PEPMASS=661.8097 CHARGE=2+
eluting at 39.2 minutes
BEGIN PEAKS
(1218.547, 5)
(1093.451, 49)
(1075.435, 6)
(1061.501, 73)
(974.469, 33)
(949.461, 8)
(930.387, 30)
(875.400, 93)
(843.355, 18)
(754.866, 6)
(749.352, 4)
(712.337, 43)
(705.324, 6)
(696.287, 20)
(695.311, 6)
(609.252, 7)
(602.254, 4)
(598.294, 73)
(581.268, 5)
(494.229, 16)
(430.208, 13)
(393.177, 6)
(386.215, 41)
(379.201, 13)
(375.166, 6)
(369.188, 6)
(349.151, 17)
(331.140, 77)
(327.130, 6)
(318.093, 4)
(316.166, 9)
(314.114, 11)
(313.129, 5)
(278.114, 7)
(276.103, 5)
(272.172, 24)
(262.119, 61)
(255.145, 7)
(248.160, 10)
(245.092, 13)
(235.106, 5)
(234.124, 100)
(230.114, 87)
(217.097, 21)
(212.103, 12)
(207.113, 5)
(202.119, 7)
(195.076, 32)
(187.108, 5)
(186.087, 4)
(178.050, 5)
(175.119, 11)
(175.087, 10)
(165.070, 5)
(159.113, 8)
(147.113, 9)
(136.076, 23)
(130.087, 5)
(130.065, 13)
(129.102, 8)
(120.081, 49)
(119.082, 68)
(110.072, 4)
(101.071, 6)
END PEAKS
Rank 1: NFSVYNPDNPR, 0.99
Molecular formula: C58H83N17O19; Error: -0.2 ppm; Explained intensity: 63%; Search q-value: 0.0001; Source protein: Xylose import ATP-binding protein XylG (xylG, Q2RGX2); Protein positions: 264-274; Precursor neutral mass: 1321.605 Da
Peak identities:
  175.12 y1
  272.17 y2
  386.22 y3
  598.29 y5
  712.34 y6
  875.40 y7
  974.47 y8
  1061.50 y9
  262.12 b2
  349.15 b3
  255.15 y2-17
  369.19 y3-17
  581.27 y5-17
  695.31 y6-17
  245.09 b2-17
  331.14 b3-18
  430.21 b4-18
  234.12 a2
  159.11 internal SV-28
  187.11 internal SV
  207.11 internal FS-28
  212.10 internal NP
  217.10 internal FS-18
  235.11 internal FS
  278.11 internal YN
  327.13 internal NPD
  375.17 internal YNP
  120.08 imm(F)
  136.08 imm(Y)
Likely co-fragmented peptide: TQYSFSDDMTK (2+), giving y1 147.11, b2 230.11, y2 248.16, y3 379.20, b3 393.18, y4 494.23, y5 609.25, y6 696.29, y7 843.36, y8 930.39, y9 1093.45

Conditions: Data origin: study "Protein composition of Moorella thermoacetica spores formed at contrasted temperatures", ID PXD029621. This one is from Moorella thermoacetica ATCC 39073. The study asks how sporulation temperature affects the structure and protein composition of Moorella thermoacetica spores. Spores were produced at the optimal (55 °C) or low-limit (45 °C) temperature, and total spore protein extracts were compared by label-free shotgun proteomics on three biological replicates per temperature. Sample details: strain: ATCC 39073; material: spores; treatment: sporulation at 55 °C; medium: meat liver agar; extract: total spore protein extract. The protein sample was treated with trypsin for digestion. MS2 spectra: HCD, acquired on Exactive Plus.